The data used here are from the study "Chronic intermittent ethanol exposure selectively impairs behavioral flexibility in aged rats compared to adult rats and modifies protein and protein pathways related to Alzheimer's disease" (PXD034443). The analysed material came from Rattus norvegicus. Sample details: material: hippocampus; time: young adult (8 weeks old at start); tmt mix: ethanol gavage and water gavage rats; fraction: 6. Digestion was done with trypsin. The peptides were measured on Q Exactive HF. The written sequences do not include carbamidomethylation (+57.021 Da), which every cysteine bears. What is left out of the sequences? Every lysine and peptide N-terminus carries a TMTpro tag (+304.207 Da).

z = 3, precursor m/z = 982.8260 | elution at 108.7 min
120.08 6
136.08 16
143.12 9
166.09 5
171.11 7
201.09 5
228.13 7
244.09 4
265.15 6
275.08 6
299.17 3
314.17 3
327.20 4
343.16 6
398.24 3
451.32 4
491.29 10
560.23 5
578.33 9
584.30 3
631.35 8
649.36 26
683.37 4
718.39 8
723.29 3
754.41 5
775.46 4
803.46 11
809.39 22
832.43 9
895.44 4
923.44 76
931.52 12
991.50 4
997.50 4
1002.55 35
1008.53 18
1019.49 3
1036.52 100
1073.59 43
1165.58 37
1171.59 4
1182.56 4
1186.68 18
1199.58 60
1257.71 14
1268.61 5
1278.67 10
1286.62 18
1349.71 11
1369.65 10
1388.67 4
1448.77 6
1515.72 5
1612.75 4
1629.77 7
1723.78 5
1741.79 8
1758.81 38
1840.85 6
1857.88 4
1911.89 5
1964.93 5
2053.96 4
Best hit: WSACNIYSTQNEVAAALAEAGVAVF (prob. 0.99)
Precursor mass error: +0.3 ppm
Explained intensity: 67%
Cleavages seen: 14 of 24
Protein: S-adenosylhomocysteine hydrolase-like protein 1 (Ahcyl1, B5DFN2)
Protein positions: 127-151
Termini: one end was not made by the enzyme
Explained peaks:
b6 1036.52
b5 923.44
b7 1199.58
b12 1758.81
b3 649.36
b4 809.39
b8 1286.62
a6 1008.53
immonium Y 136.08
b9-H2O 1369.65
b1 491.29
internal-VA-CO 143.12
b2 578.33
b12-NH3 1741.79
b3-H2O 631.35
b11 1629.77
internal-VA 171.11
internal-NI 228.13
immonium F 120.08
b13-NH3 1840.85
y2 265.15
internal-CN 275.08
internal-NEV 343.16
y1 166.09
internal-AE 201.09
b8-H2O 1268.61
b10 1515.72
b14-NH3 1911.89
internal-NE 244.09
a5 895.44
internal-AAAL 327.20
b13 1857.88
b7-NH3 1182.56
a7 1171.59
b16-NH3 2053.96
b11-NH3 1612.75
internal-LAE 314.17
internal-AGVA 299.17
b6-NH3 1019.49